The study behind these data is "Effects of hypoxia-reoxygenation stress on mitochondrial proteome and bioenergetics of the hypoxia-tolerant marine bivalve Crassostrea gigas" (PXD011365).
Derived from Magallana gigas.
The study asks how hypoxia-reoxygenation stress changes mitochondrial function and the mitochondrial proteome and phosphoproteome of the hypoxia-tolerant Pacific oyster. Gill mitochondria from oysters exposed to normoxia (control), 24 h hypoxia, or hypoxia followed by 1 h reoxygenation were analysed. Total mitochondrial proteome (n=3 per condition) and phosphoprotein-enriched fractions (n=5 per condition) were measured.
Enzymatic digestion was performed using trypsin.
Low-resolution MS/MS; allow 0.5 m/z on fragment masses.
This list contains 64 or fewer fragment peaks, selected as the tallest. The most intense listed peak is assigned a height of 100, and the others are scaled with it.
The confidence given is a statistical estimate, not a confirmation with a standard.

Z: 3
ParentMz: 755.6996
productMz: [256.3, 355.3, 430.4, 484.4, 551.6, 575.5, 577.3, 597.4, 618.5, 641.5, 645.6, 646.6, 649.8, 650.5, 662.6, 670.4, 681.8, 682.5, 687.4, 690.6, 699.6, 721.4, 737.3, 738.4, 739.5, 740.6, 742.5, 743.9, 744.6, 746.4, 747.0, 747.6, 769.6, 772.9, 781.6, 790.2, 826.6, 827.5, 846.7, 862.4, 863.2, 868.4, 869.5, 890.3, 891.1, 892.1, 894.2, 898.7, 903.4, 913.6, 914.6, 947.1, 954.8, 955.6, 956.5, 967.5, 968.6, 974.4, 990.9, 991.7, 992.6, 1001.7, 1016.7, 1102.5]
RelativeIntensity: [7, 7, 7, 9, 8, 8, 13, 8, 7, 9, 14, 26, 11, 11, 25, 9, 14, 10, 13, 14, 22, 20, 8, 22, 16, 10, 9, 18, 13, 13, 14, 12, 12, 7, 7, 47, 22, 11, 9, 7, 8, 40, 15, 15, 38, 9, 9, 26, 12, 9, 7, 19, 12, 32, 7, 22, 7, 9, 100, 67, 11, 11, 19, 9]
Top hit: GSEVSNLTDAPNIVFNQNMSK
Estimated confidence: firm
Formula: C95H153N27O35S | Precursor mass error: +1.2 ppm | Matched intensity: 35% | Backbone bonds with an ion: 10 of 20 | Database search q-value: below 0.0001 | Protein: Uncharacterized protein (A0A8W8HN48) | Position in protein: 542-562 | Observed mass: 2264.077 Da | Residues the ladder does not order: G1-V4, S5-N6, T8-D9, P11-I13, N16-Q17, N18-M19, S20-K21
Fragment matches: 721.4 [y6]; 868.4 [y7]; 967.5 [y8]; 484.4 [y8++]; 646.6 [y11++]; 681.8 [y12++]; 790.2 [y14++]; 846.7 [y15++]; 947.1 [y17++]; 687.4 [b7]; 974.4 [b10]; 649.8 [b13++]; 699.6 [b14++]; 772.9 [b15++]; 894.2 [b17++]; 1016.7 [b19++]; 256.3 [b3-H2O]; 355.3 [b4-H2O]; 670.4 [b7-NH3]; 690.6 [b14-H2O++]; 903.4 [b9 or y16++]; 869.5 [y7 isotope]; 968.6 [y8 isotope]